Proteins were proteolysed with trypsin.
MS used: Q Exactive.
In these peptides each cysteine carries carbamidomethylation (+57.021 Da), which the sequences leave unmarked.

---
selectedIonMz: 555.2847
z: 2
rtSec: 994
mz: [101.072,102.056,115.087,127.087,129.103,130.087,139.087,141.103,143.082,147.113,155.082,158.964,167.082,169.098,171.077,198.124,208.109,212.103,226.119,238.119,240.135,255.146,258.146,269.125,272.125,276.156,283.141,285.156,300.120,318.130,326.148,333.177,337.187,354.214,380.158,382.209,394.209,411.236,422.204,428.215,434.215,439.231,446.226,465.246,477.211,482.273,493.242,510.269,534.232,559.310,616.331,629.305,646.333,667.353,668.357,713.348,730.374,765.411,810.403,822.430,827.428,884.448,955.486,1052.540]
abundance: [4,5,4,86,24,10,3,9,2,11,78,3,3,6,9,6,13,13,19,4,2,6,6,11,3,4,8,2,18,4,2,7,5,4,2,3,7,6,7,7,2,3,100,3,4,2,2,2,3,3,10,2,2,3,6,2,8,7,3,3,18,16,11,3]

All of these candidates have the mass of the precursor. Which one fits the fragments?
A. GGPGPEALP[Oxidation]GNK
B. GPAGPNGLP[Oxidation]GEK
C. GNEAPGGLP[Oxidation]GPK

Candidate B.

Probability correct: 90%
Explained peaks: 147.11 = y1 | 276.16 = y2 | 333.18 = y3 | 446.23 = y4 | 559.31 = y5 | 616.33 = y6 | 730.37 = y7 | 827.43 = y8 | 884.45 = y9 | 955.49 = y10 | 1052.54 = y11 | 155.08 = b2 | 226.12 = b3 | 283.14 = b4 | 129.10 = y1-H2O | 130.09 = y1-NH3 | 258.15 = y2-H2O | 428.22 = y4-H2O | 713.35 = y7-NH3 | 810.40 = y8-NH3 | 434.22 = y9-NH3++ | 208.11 = b3-H2O | 477.21 = b6-NH3 | 534.23 = b7-NH3 | 646.33 = b8-H2O | 127.09 = a2 | 198.12 = a3 | 255.15 = a4 | 141.10 = int. PA-CO | 143.08 = int. P[Oxidation]G-CO | 169.10 = int. PA | 171.08 = int. P[Oxidation]G | 212.10 = int. PN | 269.13 = int. GPN | 285.16 = int. NGL | 300.12 = int. P[Oxidation]GE | 326.15 = int. GPNG | 382.21 = int. PNGL | 102.06 = Imm-E